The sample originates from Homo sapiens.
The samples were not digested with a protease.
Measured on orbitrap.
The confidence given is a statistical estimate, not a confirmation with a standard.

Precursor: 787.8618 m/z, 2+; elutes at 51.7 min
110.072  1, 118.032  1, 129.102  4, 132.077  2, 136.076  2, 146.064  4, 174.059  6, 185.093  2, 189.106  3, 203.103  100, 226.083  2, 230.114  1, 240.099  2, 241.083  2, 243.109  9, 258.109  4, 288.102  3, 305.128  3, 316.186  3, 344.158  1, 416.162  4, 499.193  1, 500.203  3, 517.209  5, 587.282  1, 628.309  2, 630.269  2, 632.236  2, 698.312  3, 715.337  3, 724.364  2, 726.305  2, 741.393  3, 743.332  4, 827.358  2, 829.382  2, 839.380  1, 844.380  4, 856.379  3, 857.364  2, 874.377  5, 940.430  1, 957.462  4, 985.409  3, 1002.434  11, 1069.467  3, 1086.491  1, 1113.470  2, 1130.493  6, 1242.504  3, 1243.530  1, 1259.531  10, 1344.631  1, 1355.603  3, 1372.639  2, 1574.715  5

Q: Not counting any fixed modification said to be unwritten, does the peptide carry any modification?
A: Yes; acetylation on the N-terminus.

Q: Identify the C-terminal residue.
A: The residue is serine (S).

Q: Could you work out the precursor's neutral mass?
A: Neutral mass: 1573.709 Da; formula: (m/z − 1.00728) × 2.

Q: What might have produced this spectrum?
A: [+42.0106]-MNQTDKNQQEIPS - 99%

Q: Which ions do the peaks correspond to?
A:
* 146.064 = a1
* 174.059 = b1
* 185.093 = y2-H2O
* 203.103 = y2
* 230.114 = int QT
* 240.099 = int QE-H2O
* 243.109 = int NQ
* 258.109 = int QE
* 288.102 = b2
* 316.186 = y3
* 344.158 = int NQT
* 416.162 = b3
* 517.209 = b4
* 630.269 = b10++
* 632.236 = b5
* 874.377 = b7
* 985.409 = b8-NH3
* 1002.434 = b8
* 1113.470 = b9-NH3
* 1130.493 = b9
* 1242.504 = b10-NH3
* 1259.531 = b10
* 1355.603 = b11-NH3
* 1574.715 = prec